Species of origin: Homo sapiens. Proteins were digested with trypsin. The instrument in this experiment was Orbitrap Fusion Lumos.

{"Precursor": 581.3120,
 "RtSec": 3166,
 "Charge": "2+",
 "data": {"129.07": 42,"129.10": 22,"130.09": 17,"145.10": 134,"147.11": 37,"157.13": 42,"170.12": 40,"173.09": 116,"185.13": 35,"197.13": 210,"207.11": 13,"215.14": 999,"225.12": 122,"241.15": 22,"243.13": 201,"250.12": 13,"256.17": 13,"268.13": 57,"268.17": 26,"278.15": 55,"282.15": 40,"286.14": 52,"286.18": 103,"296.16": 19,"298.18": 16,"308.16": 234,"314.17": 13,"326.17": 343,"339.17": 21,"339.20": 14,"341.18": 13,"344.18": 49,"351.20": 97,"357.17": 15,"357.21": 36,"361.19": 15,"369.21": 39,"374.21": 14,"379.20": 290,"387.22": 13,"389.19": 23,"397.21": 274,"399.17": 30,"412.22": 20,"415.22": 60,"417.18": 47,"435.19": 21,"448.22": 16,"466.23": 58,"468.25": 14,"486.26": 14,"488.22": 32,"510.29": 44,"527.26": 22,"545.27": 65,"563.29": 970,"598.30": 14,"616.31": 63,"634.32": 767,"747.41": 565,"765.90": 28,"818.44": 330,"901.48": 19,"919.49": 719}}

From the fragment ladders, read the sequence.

Precursor (2+) at m/z 581.3120: neutral mass 1160.609 Da.

y ladder (C-terminus first), start = water + proton (19.018):
y1 147.11: +128.09 = K
y2 278.15: +131.04 = M
y3 379.20: +101.05 = T
y4 466.23: +87.03 = S
y5 563.29: +97.06 = P
y6 634.32: +71.03 = A
y7 747.41: +113.09 = L/I
y8 818.44: +71.03 = A
y9 919.49: +101.05 = T
Whole peptide (MH+) minus the last y ion: 242.13 = tentatively E + L/I, or K + N, order unknown

b ladder from the N-terminus, baseline proton = 1.007:
b2 243.13: +242.12 = tentatively E + L/I, or K + N, order unknown
b3 344.18: +101.05 = T
b4 415.22: +71.04 = A

Reading, N- to C-terminus: <242.12>TALAPSTMK (unresolved stretches are given as masses). Mass does not tell L from I, so L stands for either.

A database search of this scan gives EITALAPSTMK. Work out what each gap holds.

EI accounts for the 242.12 gap (calc. 242.127).
The peptide's calculated mass is 1160.611 Da.

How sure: secure, 99%
Fragment ions: 129.10 [y1-H2O+], 130.09 [y1-NH3+], 145.10 [int TA-CO], 147.11 [y1+], 157.13 [int AL-CO], 173.09 [int TA], 185.13 [int AL], 215.14 [a2+], 225.12 [b2-H2O+], 243.13 [b2+], 256.17 [int ALA], 268.13 [int PST-H2O], 268.17 [int ITA-H2O], 278.15 [y2+], 282.15 [y5++], 286.14 [int PST], 286.18 [int ITA], 326.17 [b3-H2O+], 344.18 [b3+], 357.21 [int TALA], 361.19 [y3-H2O+], 369.21 [int LAPS], 374.21 [y7++], 379.20 [y3+], 387.22 [a4+], 397.21 [b4-H2O+], 415.22 [b4+], 417.18 [int PSTM], 448.22 [y4-H2O+], 466.23 [y4+], 510.29 [b5-H2O+], 545.27 [y5-H2O+], 563.29 [y5+], 616.31 [y6-H2O+], 634.32 [y6+], 747.41 [y7+], 818.44 [y8+], 901.48 [y9-H2O+], 919.49 [y9+]